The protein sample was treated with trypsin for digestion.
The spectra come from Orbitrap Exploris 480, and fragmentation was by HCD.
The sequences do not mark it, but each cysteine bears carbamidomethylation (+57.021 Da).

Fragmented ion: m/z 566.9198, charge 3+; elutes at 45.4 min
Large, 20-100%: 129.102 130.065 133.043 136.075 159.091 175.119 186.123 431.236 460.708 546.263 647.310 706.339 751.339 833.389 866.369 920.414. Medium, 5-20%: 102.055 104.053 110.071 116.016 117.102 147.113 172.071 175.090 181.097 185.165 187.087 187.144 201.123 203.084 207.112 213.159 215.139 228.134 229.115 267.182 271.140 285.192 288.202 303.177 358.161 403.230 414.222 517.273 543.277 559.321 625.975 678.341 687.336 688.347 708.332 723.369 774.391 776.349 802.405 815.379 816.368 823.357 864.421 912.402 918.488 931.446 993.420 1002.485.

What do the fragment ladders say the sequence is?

The precursor appears at m/z 566.9198 with charge 3+; its neutral mass is 1697.738 Da.

Series: y; read from: C-terminus; start: water plus a proton (19.018):
y1 175.119: +156.101 = R
y2 303.177: +128.058 = Q
y3 431.236: +128.059 = Q
y4 546.263: +115.027 = D
y5 647.310: +101.047 = T
y6 833.389: +186.079 = W
y7 993.420: +160.031 = C(+57.02)
The gap from the last y ion to the whole peptide (MH+) is 705.32, which corresponds to an unassigned stretch

b ions read from the N-terminal end; the starting point is a proton (1.007):
b2 186.123: +185.116 = a gap that fits G + K (order open)
b3 285.192: +99.069 = V
b5 543.277: +258.085 = possibly E + E
b6 706.339: +163.062 = Y
b7 866.369: +160.030 = C(+57.02)

That gives <185.116>V<258.085>YCWTDQQR; these steps do not settle the rest.

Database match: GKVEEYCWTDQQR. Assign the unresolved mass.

Gap 185.116 -> GK (185.116)
Gap 258.085 -> EE (258.085)
The peptide's calculated mass is 1697.747 Da.

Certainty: 0.99
Peak identities: 175.119 is y(1) | 303.177 is y(2) | 431.236 is y(3) | 546.263 is y(4) | 647.310 is y(5) | 833.389 is y(6) | 993.420 is y(7) | 186.123 is b(2) | 285.192 is b(3) | 543.277 is b(5) | 706.339 is b(6) | 866.369 is b(7) | 815.379 is y(6)-H2O | 816.368 is y(6)-NH3 | 267.182 is b(3)-H2O | 678.341 is a(6) | 358.161 is internal-VEE | 102.055 is immonium E | 133.043 is immonium C(cam) | 136.075 is immonium Y | 159.091 is immonium W
Probable co-eluting peptide: MAENEGVDIR, 2+, precursor 567.27. Ions: 203.084 is b(2) | 288.202 is y(2) | 403.230 is y(3) | 559.321 is y(5) | 802.405 is y(7) | 931.446 is y(8) | 1002.485 is y(9)